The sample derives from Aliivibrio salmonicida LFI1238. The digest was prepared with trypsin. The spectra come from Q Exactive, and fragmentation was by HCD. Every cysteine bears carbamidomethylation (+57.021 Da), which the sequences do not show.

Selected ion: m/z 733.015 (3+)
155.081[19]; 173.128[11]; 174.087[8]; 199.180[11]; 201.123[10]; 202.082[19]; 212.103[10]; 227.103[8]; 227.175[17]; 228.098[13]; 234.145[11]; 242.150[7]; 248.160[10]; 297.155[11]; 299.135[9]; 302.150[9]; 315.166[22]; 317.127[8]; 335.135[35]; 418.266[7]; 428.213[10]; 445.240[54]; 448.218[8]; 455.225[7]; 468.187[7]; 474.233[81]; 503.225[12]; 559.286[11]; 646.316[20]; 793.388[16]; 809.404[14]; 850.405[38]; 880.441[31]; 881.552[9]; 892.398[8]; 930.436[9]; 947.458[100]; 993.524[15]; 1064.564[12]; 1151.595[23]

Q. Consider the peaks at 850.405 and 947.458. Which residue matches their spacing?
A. The two peaks differ by 97.053; this matches proline (P), residue mass 97.053.

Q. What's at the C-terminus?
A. K, lysine.

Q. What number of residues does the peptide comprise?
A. Number of residues: 21.

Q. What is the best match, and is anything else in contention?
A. NGYLQCGVSTGLPGFSNPNSK
Probability: 0.99

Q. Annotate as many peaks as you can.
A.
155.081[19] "internal-PG"; 173.128[11] "n/a"; 174.087[8] "internal-SN-CO"; 199.180[11] "n/a"; 201.123[10] "n/a"; 202.082[19] "internal-SN"; 212.103[10] "internal-NP"; 227.103[8] "n/a"; 227.175[17] "n/a"; 228.098[13] "n/a"; 234.145[11] "y2"; 242.150[7] "internal-LQ"; 248.160[10] "n/a"; 297.155[11] "n/a"; 299.135[9] "internal-SNP"; 302.150[9] "internal-PGF"; 315.166[22] "n/a"; 317.127[8] "b3-H2O"; 335.135[35] "b3"; 418.266[7] "n/a"; 428.213[10] "y4-NH3"; 445.240[54] "y4"; 448.218[8] "b4"; 455.225[7] "n/a"; 468.187[7] "n/a"; 474.233[81] "y9++"; 503.225[12] "internal-PGFSN"; 559.286[11] "y5"; 646.316[20] "y6"; 793.388[16] "y7"; 809.404[14] "n/a"; 850.405[38] "y8"; 880.441[31] "n/a"; 881.552[9] "n/a"; 892.398[8] "b8"; 930.436[9] "y9-NH3"; 947.458[100] "y9"; 993.524[15] "n/a"; 1064.564[12] "n/a"; 1151.595[23] "n/a"

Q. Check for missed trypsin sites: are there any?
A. No.

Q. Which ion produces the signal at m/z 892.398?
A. mz=892.398; ion=b8; description=the first 8 residues (NGYLQCGV), charge 1+

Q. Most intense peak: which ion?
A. m/z 947.458: y9, the last 9 residues (PGFSNPNSK), charge 1+.